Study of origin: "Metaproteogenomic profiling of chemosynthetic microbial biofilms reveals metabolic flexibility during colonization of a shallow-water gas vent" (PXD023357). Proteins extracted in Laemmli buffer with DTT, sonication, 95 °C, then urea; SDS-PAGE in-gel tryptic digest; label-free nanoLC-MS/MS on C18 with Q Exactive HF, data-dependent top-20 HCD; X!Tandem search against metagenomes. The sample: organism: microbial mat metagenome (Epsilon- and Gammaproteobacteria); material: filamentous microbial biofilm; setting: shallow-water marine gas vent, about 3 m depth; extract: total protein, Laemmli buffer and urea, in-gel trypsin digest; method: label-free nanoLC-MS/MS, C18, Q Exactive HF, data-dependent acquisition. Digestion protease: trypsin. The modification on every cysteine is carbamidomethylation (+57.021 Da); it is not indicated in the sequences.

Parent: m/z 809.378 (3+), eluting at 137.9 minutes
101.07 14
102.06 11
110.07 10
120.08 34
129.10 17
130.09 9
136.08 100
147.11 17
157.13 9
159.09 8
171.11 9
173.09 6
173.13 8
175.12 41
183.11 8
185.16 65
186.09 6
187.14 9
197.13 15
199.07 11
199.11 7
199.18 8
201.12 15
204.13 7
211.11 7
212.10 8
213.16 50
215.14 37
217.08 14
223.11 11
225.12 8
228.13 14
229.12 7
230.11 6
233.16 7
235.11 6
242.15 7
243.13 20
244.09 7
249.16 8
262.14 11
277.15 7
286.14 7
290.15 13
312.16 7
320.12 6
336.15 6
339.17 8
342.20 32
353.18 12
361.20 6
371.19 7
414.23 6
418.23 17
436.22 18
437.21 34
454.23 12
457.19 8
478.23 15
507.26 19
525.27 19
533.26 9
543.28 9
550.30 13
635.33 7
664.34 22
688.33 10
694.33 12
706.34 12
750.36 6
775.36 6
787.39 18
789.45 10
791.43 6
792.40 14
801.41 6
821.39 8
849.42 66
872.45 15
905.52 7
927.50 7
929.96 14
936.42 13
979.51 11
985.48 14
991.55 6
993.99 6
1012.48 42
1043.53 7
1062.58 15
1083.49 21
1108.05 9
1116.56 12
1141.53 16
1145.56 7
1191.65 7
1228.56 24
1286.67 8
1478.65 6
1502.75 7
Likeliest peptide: EIQTAYLESYSEYGQNLFDR - 0.50; or EIQTAYLESYSEYGQNIFDR - 0.50
Observed mass: 2425.112 Da
Ion assignments, assuming the first: Imm-Q = 101.07, a1 = 102.06, Imm-F = 120.08, Imm-Y = 136.08, int TA = 173.09, y1 = 175.12, int GQ = 186.09, int ES-H2O = 199.07, int QT-H2O = 212.10, a2 = 215.14, int ES = 217.08, b2-H2O = 225.12, int NL = 228.13, int QT = 230.11, int AY = 235.11, int IQ = 242.15, b2 = 243.13, int YL-CO = 249.16, int YL = 277.15, y2 = 290.15, int TAY = 336.15, b3-H2O = 353.18, b3 = 371.19, int IQTA = 414.23, y3 = 437.21, b4-H2O = 454.23, b5-H2O = 525.27, b5 = 543.28, y4 = 550.30, y5 = 664.34, b6-H2O = 688.33, b6 = 706.34, y6 = 792.40, b7-H2O = 801.41, y7 = 849.42, y8 = 1012.48, y18-H2O²⁺ = 1083.49, y9 = 1141.53, y10 = 1228.56, y12 = 1478.65